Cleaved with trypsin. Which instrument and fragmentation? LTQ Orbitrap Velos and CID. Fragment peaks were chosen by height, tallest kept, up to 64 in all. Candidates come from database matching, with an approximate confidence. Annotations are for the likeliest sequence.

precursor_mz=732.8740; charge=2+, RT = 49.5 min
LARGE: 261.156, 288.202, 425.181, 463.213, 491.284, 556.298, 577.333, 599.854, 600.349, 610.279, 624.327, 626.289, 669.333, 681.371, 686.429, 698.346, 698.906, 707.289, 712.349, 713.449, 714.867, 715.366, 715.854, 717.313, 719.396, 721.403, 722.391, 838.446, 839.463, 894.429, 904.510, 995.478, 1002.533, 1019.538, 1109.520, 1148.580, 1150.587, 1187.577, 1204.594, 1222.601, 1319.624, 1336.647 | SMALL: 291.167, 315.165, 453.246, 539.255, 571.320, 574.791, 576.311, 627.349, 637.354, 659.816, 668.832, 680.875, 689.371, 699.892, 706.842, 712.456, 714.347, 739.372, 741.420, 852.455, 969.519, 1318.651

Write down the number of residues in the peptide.
Length: 13 residues.

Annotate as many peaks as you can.
y2 261.156 | b4-NH3 453.246 | y4 463.213 | b5 571.320 | y5 610.279 | b12(2+) 659.816 | y12(2+) 668.832 | y6-NH3 707.289 | b7 741.420 | b8-NH3 838.446 | y8 894.429 | y9 995.478 | b9 1002.533 | y10 1109.520 | b11-NH3 1187.577 | b11 1204.594 | y11 1222.601 | y12-NH3 1319.624 | y12 1336.647

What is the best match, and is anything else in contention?
KNINTGINFSDNK (prob. 99%)

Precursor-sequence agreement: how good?
Taking 732.8757 as the calculated m/z, the error equals -2.3 ppm.

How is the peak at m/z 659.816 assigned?
The peak at m/z 659.816 is assigned to b12(2+), which represents the first 12 residues (KNINTGINFSDN), charge 2+.

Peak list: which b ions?
b5, b7, b9, b11 and b12.